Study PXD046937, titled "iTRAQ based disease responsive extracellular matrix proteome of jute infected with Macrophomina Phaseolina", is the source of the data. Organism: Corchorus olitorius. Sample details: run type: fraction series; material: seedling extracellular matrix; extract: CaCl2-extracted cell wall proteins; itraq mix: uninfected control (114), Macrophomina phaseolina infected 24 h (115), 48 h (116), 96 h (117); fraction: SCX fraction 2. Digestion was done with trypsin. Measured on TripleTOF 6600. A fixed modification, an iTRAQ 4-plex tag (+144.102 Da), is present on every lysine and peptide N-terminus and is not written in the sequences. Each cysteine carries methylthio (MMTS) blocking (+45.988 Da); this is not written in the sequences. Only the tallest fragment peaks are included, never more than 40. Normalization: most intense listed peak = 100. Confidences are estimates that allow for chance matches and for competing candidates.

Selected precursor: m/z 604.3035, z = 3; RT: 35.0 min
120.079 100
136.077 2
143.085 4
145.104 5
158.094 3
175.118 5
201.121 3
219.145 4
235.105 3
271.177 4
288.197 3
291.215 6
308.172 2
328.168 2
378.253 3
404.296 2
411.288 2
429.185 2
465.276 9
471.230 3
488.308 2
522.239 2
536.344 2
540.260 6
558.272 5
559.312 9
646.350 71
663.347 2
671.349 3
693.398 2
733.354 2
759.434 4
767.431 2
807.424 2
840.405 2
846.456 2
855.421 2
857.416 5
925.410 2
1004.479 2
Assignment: YYSLADFNDLSSK [confident]
Mods: only the fixed ones; Elemental formula: C77[13C]6H123N17[15N]2O26; Explained intensity: 52%; Bonds covered: 10 of 12; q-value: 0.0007; From protein: FAS1 domain-containing protein (COLO4_35983, A0A1R3GBI6); Precursor neutral mass: 1809.889 Da; Order not shown by the fragments: A5-D6, D9-L10
Fragment matches:
120.079,imm F
465.276,y3
540.260,b3-H2O
291.215,y1
857.416,b6
558.272,b3
471.230,b2
378.253,y2
201.121,internal-SL
671.349,b4
136.077,imm Y
1004.479,b7
693.398,y5
308.172,b1
807.424,y6